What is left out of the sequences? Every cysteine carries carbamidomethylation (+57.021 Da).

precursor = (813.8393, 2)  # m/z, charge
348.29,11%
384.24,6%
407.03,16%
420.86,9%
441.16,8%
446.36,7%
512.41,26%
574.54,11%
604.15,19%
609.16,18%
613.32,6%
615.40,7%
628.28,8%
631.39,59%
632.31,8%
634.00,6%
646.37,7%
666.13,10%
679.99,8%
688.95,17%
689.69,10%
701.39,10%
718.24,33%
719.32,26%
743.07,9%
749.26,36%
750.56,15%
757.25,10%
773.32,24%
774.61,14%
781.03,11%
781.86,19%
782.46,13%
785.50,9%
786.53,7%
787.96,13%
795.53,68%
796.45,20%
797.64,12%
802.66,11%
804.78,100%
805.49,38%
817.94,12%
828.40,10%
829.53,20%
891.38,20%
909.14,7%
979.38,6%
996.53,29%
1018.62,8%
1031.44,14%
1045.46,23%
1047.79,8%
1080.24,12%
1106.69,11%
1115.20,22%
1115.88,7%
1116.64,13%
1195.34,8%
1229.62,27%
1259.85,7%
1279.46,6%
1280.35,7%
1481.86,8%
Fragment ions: 348.29 y3 | 631.39 y6 | 718.24 y7 | 1018.62 y10 | 1229.62 y12 | 615.40 y12^2+ | 688.95 y13^2+ | 512.41 b4 | 609.16 b5 | 666.13 b6 | 996.53 b9 | 1279.46 b12 | 446.36 y4-NH3 | 613.32 y6-H2O | 701.39 y7-NH3 | 828.40 y8-H2O | 829.53 y8-NH3 | 891.38 b8-H2O | 979.38 b9-NH3 | 804.78 parent-H2O^2+ | 632.31 y6 isotope
Candidates:
1. SYM[+15.9949]NPGDQSPADSNK | 99%
Modifications: oxidation on M3; Chemical formula: C65H99N19O28S; Mass error: +0.8 ppm; Matched intensity: 41%; Source protein: Transcription factor AP-2 gamma (TFAP2C, Q92754); Protein positions: 426-440; Species: Homo sapiens; Precursor neutral mass: 1625.664 Da

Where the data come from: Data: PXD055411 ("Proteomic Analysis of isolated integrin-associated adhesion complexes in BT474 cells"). This one is from Homo sapiens. Integrin-associated adhesion complexes were isolated from HER2-positive BT474 breast cancer cells plated on different extracellular matrix substrates (fibronectin, collagen, latency-associated peptide) and analysed by proteomics. The study relates to adhesion and receptor trafficking in the context of trastuzumab response, with repeated independent experiments each run as several fractions. The sample: strain: BT474; material: isolated integrin-associated adhesion complexes. Data acquired on LTQ FT. Fragment m/z values are accurate only to about 0.5.